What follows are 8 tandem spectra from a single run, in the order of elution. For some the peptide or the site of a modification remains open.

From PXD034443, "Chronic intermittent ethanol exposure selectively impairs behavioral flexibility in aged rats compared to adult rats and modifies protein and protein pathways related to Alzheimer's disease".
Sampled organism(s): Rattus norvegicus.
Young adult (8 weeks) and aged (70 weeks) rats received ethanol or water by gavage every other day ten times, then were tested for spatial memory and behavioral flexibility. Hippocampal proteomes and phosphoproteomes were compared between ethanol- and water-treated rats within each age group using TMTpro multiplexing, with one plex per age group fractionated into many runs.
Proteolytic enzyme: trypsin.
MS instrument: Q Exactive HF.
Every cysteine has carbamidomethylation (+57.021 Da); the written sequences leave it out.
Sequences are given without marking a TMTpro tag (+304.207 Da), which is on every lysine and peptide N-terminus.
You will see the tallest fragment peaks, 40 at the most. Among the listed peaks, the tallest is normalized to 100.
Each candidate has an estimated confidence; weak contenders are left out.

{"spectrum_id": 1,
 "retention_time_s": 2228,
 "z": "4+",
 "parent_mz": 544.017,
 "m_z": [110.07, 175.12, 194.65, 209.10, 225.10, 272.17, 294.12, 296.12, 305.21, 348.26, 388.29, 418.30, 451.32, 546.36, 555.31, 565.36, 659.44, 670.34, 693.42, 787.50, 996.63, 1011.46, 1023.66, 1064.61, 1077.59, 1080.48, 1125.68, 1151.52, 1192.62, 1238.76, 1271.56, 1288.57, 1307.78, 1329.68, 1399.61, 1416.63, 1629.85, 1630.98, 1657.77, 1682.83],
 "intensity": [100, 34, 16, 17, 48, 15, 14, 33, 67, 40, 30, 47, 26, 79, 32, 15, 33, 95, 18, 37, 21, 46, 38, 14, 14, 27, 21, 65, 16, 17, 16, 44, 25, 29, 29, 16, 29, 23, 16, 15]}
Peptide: IQIQHAS[Phospho]PEN[Deamidated]DRHSR [probable]
Molecular formula: C81[13C]7H143N28[15N]2O32P; Matched intensity: 62%; Protein: Regulating synaptic membrane exocytosis 1 (Rims1, A0A0G2KAV8); Residues the ladder does not order: H5-S7, P8-N10, R12-S14
Explained peaks: imm. H 110.07; y5 670.34; b2 546.36; cleaved tag 305.21; y10-H3PO4 1151.52; int. HS 225.10; b1 418.30; y8 1011.46; y11-H3PO4 1288.57; b4 787.50; y1 175.12; b3 659.44; y4 555.31; y9-H3PO4 1080.48; int. HA 209.10; y14-H3PO4 1657.77; y12-H3PO4 1416.63; b7-H3PO4 1064.61

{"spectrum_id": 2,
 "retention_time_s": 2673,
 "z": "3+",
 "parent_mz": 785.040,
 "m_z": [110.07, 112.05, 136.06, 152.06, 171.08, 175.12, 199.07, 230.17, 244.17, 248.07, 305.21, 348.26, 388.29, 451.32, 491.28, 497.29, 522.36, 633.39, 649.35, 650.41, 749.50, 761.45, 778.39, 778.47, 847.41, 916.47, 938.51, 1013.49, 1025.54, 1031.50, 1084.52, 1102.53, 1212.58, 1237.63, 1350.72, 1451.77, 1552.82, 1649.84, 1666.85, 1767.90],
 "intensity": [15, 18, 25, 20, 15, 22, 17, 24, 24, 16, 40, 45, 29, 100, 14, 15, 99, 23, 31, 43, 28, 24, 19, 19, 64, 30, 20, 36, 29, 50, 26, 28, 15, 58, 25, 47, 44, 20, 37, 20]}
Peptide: GEGTES[Phospho]PSAQSCQQAK [probable]
Molecular formula: C80[13C]14H156N23[15N]4O38PS; Matched intensity: 49%; Protein: FERM, ARHGEF and pleckstrin domain-containing protein 1 (Farp1, F1LYQ8); Residues the ladder does not order: G1-E2, G3-T4, S6-Q10
Explained peaks: y1 451.32; y2 522.36; b6-H3PO4 847.41; b8-H3PO4 1031.50; y3 650.41; cleaved tag 305.21; b4 649.35; y6 1025.54; b9-H3PO4 1102.53; y4-NH3 761.45; y3-NH3 633.39; y5 938.51; y4 778.47; b5 778.39; int. SC 248.07; b2 491.28

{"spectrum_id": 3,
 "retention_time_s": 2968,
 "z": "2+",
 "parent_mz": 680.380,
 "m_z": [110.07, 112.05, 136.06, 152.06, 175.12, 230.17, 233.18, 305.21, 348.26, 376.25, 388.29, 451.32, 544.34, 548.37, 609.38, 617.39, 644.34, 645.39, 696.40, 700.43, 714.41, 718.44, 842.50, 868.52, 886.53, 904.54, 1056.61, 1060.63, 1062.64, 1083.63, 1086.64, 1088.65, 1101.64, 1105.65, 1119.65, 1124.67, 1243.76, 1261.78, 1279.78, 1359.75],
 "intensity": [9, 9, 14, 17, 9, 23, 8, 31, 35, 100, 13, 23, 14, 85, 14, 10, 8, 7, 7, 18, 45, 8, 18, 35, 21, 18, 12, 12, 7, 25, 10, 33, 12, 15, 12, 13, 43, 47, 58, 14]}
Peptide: APATS[Phospho]PK [secure]
Molecular formula: C45[13C]14H101N10[15N]4O19P; Matched intensity: 43%; Protein: Neuromodulin (Gap43, P07936); Residues the ladder does not order: P2-A3
Explained peaks: b1 376.25; y2 548.37; b5-H3PO4 714.41; a1 348.26; cleaved tag 305.21; y1 451.32; y6-H3PO4 886.53; b3 544.34; p 1359.75; y3-H3PO4 617.39; y4-H3PO4 718.44; b4 645.39

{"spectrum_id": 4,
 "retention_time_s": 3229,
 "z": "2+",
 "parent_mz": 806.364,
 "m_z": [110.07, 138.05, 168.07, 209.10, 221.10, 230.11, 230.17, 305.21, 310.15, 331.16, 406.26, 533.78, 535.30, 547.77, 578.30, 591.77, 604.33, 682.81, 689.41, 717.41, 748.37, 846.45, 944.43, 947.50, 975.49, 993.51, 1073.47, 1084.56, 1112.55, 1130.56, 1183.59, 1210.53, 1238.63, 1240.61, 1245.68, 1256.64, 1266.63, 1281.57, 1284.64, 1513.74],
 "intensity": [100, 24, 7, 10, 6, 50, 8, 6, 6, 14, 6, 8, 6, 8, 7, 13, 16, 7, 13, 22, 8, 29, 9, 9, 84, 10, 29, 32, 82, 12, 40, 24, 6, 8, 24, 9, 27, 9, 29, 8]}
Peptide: TES[Phospho]IEEHATPN [secure]
Molecular formula: C58[13C]7H104N15[15N]2O28P; Matched intensity: 70%; Protein: Dmx-like 2 (Dmxl2, F1M3W5); Residues the ladder does not order: S3-E5, P10-N11
Explained peaks: imm. H 110.07; b6-H3PO4 975.49; b7-H3PO4 1112.55; y2 230.11; b8-H3PO4 1183.59; b9-H3PO4 1284.64; b5-H3PO4 846.45; b6 1073.47; b7 1210.53; b4-H3PO4 717.41; b3-H3PO4 604.33; y3 331.16; int. HA 209.10; b8 1281.57; b5 944.43; b9-H2O²⁺ 682.81; b2 535.30; cleaved tag 305.21; b1 406.26; int. HAT 310.15

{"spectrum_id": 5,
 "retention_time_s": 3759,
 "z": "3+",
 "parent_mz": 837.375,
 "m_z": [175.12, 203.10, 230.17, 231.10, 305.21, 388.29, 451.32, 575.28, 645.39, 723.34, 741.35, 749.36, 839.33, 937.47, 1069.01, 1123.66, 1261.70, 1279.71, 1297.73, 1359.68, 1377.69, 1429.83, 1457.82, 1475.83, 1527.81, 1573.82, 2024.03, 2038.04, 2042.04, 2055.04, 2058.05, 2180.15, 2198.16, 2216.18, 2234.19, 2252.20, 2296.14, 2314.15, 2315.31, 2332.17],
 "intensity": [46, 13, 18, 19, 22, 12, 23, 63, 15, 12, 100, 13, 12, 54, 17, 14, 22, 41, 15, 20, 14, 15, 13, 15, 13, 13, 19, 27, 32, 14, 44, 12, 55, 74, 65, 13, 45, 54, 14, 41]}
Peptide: TS[Phospho]SKESS[Phospho]PVPS[Phospho]PTSDR [outside chance]; alternatively T[Phospho]SSKESS[Phospho]PVPS[Phospho]PTSDR [outside chance]; alternatively TSS[Phospho]KESS[Phospho]PVPS[Phospho]PTSDR [outside chance]; alternatively TSSKES[Phospho]S[Phospho]PVPS[Phospho]PTSDR [outside chance]
Explained peaks, taking the likeliest candidate: y7-H3PO4 741.35; y5 575.28; y9-H3PO4 937.47; y1 175.12; cleaved tag 305.21; b7-H3PO4 1377.69; b5-H3PO4 1123.66; b9-H3PO4 1573.82; y7 839.33

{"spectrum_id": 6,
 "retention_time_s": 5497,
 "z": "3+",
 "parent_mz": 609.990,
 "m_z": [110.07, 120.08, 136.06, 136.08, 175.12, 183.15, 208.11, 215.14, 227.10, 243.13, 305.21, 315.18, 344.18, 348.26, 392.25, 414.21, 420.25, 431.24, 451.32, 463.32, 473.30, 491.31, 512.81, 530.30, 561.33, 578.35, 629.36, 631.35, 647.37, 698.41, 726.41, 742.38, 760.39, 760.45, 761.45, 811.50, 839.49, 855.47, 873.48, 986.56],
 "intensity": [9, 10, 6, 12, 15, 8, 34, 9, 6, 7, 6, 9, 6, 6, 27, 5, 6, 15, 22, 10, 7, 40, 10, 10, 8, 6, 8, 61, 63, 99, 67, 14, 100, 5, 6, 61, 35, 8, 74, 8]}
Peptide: SVSS[Phospho]PLLETVQQR [secure]
Molecular formula: C69[13C]7H132N19[15N]2O28P; Matched intensity: 53%; Protein: Serine/arginine repetitive matrix 2 (Srrm2, A0A8I6A2Y2); Residues the ladder does not order: S4-P5
Explained peaks: y6 760.39; y7 873.48; b4-H3PO4 647.37; y5 631.35; b2 491.31; b1 392.25; y1 175.12; y3 431.24; y6-H2O 742.38; y4 530.30; a2 463.32; int. LE-CO 215.14; y8 986.56; y7-H2O 855.47; int. LE 243.13; b2-H2O 473.30; cleaved tag 305.21; int. LET 344.18; b3 578.35; y3-NH3 414.21

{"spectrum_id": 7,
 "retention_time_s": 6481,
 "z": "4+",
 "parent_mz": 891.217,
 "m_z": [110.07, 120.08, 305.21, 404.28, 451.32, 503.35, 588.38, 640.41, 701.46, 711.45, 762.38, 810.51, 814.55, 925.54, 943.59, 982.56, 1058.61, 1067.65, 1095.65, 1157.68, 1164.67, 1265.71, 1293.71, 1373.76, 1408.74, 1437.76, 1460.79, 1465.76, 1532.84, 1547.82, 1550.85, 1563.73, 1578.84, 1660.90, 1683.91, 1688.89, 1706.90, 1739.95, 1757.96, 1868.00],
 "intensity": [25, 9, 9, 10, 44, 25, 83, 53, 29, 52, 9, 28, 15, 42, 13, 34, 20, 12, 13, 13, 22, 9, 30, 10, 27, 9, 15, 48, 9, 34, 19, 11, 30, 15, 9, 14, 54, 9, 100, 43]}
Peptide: VVHAVDGLS[Phospho]EN[Deamidated]GIQPLSSSEVDELIHK [probable]
Molecular formula: C140[13C]14H252N35[15N]4O54P; Matched intensity: 92%; Protein: Paralemmin-1 (Palm, Q920Q0); Residues the ladder does not order: S9-G12, I13-Q14, S19-E20
Explained peaks: y13 1757.96; y2 588.38; b14-H3PO4 1706.90; b3 640.41; b4 711.45; b12-H3PO4 1465.76; y1 451.32; y14-H2O 1868.00; b6 925.54; b7 982.56; y11 1547.82; b13-H3PO4 1578.84; b10-H3PO4 1293.71; y3 701.46; b5 810.51; b11-H3PO4 1408.74; imm. H 110.07; b2 503.35; b9-H3PO4 1164.67; y6 1058.61; y10 1460.79; y12 1660.90; y4 814.55; y5 943.59; b8 1095.65; y7 1157.68; a8 1067.65; b12 1563.73; y9 1373.76; b1 404.28; y13-H2O 1739.95; cleaved tag 305.21

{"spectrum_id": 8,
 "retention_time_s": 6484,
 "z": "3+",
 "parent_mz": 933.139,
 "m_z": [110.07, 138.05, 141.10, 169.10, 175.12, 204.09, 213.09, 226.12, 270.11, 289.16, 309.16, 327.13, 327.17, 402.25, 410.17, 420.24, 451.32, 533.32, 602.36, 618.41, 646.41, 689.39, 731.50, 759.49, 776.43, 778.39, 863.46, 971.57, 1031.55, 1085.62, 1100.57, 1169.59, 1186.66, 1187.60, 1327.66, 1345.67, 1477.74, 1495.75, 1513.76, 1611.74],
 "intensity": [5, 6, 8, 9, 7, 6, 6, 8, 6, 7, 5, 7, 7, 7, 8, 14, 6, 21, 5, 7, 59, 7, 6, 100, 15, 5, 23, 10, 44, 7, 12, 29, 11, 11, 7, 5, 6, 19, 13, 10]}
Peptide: DLILPN[Deamidated]GGTPAGTS[Phospho]SPASSSSLLNR [probable]
Molecular formula: C109[13C]7H195N30[15N]2O45P; Matched intensity: 82%; Protein: Sorting nexin-30 (Snx30, A0A0G2JUF2); Residues the ladder does not order: P5-N6, P10-S15, P16-A17, S21-L22
Explained peaks: b4 759.49; b3 646.41; y10 1031.55; y8 863.46; b2 533.32; y7 776.43; b1 420.24; y16-H3PO4 1513.76; y11-H2O 1100.57; y12-H3PO4 1187.60; b9 1186.66; b6 971.57; y16 1611.74; int. PA 169.10; int. PA-CO 141.10; int. PAG 226.12; int. GTPA 327.17; int. PN[Deamidated]GG 327.13; y6 689.39; y1 175.12; a3 618.41; y3 402.25; y2 289.16; b8 1085.62; int. PN[Deamidated]G 270.11; int. PN[Deamidated] 213.09; a4 731.50; y5 602.36; y14-H3PO4 1345.67